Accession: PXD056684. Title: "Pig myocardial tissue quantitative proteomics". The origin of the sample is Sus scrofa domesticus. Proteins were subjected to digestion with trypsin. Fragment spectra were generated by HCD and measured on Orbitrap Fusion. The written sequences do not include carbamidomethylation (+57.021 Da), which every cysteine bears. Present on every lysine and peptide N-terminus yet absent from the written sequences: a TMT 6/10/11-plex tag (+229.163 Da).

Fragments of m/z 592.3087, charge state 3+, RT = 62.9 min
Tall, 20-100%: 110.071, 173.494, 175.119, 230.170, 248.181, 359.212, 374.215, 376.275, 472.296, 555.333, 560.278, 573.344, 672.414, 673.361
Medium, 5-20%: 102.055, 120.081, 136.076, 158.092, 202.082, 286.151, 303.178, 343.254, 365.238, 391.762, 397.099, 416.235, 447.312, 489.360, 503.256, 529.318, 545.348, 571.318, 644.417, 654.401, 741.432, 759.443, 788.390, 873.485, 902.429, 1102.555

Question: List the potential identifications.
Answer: ELTVSNNDIGEAGAR
Estimated probability: 99%

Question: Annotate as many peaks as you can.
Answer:
560.278 y6
230.170 cleaved tag
573.344 b3
672.414 b4
175.119 y1
673.361 y7
374.215 y4
359.212 b1
555.333 b3-H2O
472.296 b2
759.443 b5
158.092 y1-NH3
788.390 y8
654.401 b4-H2O
503.256 y5
741.432 b5-H2O
1102.555 b8
102.055 imm E
303.178 y3
545.348 a3
202.082 int SN
286.151 y3-NH3
873.485 b6
644.417 a4
902.429 y9

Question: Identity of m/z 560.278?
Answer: That peak, m/z 560.278, is y6: the last 6 residues (GEAGAR), charge 1+.

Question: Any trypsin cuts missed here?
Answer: No missed cleavages.

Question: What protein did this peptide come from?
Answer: Ribonuclease inhibitor (RNH1, P10775), residues 169 to 183; it is shared, with other genes numbering 14.

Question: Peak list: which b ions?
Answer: b1, b2, b3, b4, b5, b6 and b8.